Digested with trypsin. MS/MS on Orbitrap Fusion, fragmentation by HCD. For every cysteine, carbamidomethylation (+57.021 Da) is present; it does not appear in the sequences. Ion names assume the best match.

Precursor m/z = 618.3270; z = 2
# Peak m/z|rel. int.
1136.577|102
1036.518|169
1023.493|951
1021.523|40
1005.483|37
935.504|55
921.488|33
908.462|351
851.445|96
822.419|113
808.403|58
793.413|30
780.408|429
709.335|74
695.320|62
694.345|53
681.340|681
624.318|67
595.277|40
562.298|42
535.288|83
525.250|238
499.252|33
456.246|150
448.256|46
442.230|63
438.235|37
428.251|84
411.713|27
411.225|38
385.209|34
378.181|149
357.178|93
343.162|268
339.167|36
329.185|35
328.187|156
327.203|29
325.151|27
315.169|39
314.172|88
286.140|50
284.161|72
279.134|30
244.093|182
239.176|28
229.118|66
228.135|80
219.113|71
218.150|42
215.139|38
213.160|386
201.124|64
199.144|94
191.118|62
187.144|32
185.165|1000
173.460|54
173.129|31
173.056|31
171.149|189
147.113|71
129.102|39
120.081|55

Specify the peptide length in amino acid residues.
A total of 12 residues.

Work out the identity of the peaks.
147.113 = y1 +K, 218.150 = y2 +A, 378.181 = y3 +C, 525.250 = y4 +F, 624.318 = y5 +V, 681.340 = y6 +G, 780.408 = y7 +V, 851.445 = y8 +A, 908.462 = y9 +G, 1023.493 = y10 +D, 1136.577 = y11 +L, 213.160 = b2 +VL, 328.187 = b3 +D, 385.209 = b4 +G, 456.246 = b5 +A, 129.102 = y1-H2O, 201.124 = y2-NH3, 1005.483 = y10-H2O, 438.235 = b5-H2O, 185.165 = a2, 428.251 = a5, 173.056 = int. DG, 228.135 = int. GAV, 229.118 = int. LD, 244.093 = int. DGA, 286.140 = int. LDG, 327.203 = int. AVGV, 343.162 = int. DGAV, 357.178 = int. LDGA, 120.081 = immonium F

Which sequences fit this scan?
{"VLDGAVGVFCAK": "confident, 99%"}
Further peaks fit a co-eluting peptide: VVDLLCPYQK (2+, m/z 617.83): 199.144 = b2, 314.172 = b3, 535.288 = y4, 695.320 = y5, 808.403 = y6, 921.488 = y7, 1036.518 = y8